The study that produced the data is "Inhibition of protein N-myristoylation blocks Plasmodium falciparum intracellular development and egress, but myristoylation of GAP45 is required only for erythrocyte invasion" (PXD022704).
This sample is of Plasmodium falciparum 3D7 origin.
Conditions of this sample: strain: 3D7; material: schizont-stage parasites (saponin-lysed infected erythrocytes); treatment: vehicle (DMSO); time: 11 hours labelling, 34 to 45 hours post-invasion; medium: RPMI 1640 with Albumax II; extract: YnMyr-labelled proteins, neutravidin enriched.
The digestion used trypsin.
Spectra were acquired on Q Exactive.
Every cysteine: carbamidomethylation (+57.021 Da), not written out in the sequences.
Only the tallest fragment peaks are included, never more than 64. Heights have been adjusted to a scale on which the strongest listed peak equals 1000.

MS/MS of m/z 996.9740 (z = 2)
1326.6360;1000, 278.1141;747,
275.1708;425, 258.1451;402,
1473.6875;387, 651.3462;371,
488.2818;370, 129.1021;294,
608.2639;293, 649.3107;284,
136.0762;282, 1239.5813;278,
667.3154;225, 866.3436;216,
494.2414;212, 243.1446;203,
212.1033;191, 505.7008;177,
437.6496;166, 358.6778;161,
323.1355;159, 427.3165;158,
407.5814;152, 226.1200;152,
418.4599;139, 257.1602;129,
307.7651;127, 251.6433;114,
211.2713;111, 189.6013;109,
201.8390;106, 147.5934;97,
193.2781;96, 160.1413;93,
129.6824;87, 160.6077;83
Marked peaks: 275.1708 y2, 488.2818 y4, 651.3462 y5, 1239.5813 y11, 1326.6360 y12, 1473.6875 y13, 278.1141 b2, 667.3154 b5, 129.1021 y1-H2O, 257.1602 y2-H2O, 258.1451 y2-NH3, 649.3107 b5-H2O, 243.1446 NK internal, 136.0762 immonium Y
Peptide: YNNKFSSSNNSVYNVQK (0.90)
Modifications: none | Molecular formula: C86H129N25O30 | Precursor mass error: -0.1 ppm | Share of listed intensity explained: 63% | Bonds covered: 7 of 16 | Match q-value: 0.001 | Species: Plasmodium falciparum